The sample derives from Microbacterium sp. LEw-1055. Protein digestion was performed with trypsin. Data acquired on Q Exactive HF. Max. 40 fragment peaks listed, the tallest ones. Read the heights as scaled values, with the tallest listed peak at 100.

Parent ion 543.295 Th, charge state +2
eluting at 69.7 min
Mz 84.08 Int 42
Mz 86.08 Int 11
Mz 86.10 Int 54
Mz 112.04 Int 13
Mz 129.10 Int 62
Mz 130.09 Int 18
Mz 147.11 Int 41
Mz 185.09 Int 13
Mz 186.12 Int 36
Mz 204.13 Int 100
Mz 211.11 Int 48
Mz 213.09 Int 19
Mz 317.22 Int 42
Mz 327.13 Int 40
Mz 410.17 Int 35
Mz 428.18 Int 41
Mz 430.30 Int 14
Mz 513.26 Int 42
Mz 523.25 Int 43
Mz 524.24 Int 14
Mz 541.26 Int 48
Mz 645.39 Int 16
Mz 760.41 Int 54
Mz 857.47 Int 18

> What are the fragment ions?
147.11 is y1; 204.13 is y2; 317.22 is y3; 430.30 is y4; 645.39 is y6; 760.41 is y7; 857.47 is y8; 129.10 is y1-H2O; 130.09 is y1-NH3; 186.12 is y2-H2O; 211.11 is b2-H2O; 185.09 is internal PD-CO; 213.09 is internal PD; 327.13 is internal PDN; 428.18 is internal PDNT; 541.26 is internal PDNTL; 84.08 is imm K-NH3; 86.10 is imm L/I

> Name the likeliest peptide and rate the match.
* [Acetyl]-SVPDNTLIGK - 0.99

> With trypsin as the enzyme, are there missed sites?
It has none.

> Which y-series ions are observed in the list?
y1, y2, y3, y4, y6, y7 and y8.

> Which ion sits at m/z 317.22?
The peak at m/z 317.22 is y3: the last 3 residues (IGK), charge 1+.

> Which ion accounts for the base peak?
The peak at m/z 204.13 is the ion y2, which here means the last 2 residues (GK), charge 1+.